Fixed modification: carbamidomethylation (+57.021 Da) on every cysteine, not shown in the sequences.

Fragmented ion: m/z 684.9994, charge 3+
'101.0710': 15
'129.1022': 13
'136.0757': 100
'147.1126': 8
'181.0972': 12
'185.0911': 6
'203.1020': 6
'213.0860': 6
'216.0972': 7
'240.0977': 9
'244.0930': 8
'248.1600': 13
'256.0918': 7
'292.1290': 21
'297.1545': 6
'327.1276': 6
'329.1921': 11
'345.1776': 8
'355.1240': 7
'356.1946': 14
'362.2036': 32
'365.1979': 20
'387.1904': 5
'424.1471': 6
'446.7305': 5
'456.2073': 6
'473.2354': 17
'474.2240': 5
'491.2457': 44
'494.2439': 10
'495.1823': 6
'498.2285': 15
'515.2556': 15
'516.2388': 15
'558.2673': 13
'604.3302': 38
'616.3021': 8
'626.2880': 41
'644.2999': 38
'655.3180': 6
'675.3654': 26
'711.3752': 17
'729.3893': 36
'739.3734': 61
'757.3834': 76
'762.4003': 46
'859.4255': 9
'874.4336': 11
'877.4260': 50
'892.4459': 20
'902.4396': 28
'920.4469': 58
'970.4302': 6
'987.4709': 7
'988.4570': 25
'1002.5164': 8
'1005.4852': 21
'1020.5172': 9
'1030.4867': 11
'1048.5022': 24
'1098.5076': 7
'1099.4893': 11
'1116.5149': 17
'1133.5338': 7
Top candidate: ETERQIYQQDSAIENTK [0.99]
Error: +0.2 ppm
Intensity explained: 84%
Bond coverage: 13 of 16
Neutral mass: 2051.976 Da
What each peak is:
* 136.0757 = Imm-Y
* 757.3834 = b6
* 739.3734 = b6-18
* 920.4469 = b7
* 877.4260 = y8
* 762.4003 = y7
* 491.2457 = y4
* 626.2880 = b5-18
* 644.2999 = b5
* 604.3302 = y5
* 729.3893 = a6
* 362.2036 = y3
* 902.4396 = b7-18
* 675.3654 = y6
* 988.4570 = y9-17
* 1048.5022 = b8
* 292.1290 = int. YQ
* 1005.4852 = y9
* 892.4459 = a7
* 1116.5149 = y10-17
* 473.2354 = y4-18
* 516.2388 = b4
* 498.2285 = b4-18
* 101.0710 = Imm-Q
* 515.2556 = int. TERQ
* 558.2673 = y10-18^2
* 129.1022 = y1-18
* 248.1600 = y2
* 1030.4867 = b8-18
* 494.2439 = y9-18^2
* 1020.5172 = a8
* 244.0930 = int. QD
* 147.1126 = y1
* 616.3021 = a5
* 345.1776 = y3-17
* 987.4709 = y9-18
* 216.0972 = int. NT
* 1133.5338 = y10
* 203.1020 = a2
* 213.0860 = b2-18
* 387.1904 = int. DSAI
* 474.2240 = y4-17

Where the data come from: Conditions of this sample: run type: standard. How were the ions fragmented? By HCD. These are synthetic peptides, not a digest.